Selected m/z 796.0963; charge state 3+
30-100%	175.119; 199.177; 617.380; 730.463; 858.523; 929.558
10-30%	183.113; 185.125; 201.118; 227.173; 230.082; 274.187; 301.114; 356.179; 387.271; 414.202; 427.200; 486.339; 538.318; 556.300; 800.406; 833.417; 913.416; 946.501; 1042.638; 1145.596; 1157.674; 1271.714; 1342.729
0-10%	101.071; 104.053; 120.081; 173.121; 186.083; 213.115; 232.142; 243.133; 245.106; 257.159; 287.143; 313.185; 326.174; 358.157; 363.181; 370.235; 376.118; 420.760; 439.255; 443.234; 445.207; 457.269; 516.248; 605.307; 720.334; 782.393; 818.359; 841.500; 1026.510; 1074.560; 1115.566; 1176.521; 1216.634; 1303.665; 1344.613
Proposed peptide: LLETVEDMLANDIAQLMVLVR
Confidence in the match: 99%
Modified residues: none
Elemental formula: C104H180N26O33S2
Theoretical neutral mass: 2385.2648 Da
Precursor error: +1.0 ppm
Cleavages seen: 14 of 20
Order not shown by the fragments: E3-T4, V5-D7, M8-A10
Annotated peaks: imm. Q (101.071), imm. M (104.053), y1 (175.119), a2 (199.177), b2 (227.173), int. LE (243.133), y2-17 (257.159), y2 (274.187), int. AND (301.114), int. IAQ (313.185), int. EDM (376.118), y3 (387.271), b4-18 (439.255), b4 (457.269), y4 (486.339), b5-18 (538.318), y5 (617.380), y6 (730.463), b7-18 (782.393), b7 (800.406), y7-17 (841.500), y7 (858.523), y8 (929.558), b9-18 (1026.510), y9 (1042.638), b10 (1115.566), y10 (1157.674), y11 (1271.714)

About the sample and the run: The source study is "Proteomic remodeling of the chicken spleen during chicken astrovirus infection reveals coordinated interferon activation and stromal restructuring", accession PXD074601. The material is from Gallus gallus. The sample: strain: specific-pathogen-free White Leghorn; material: spleen; time: 4 days post-infection. Proteolytic enzyme: trypsin. Mass spectrometer used: Q Exactive.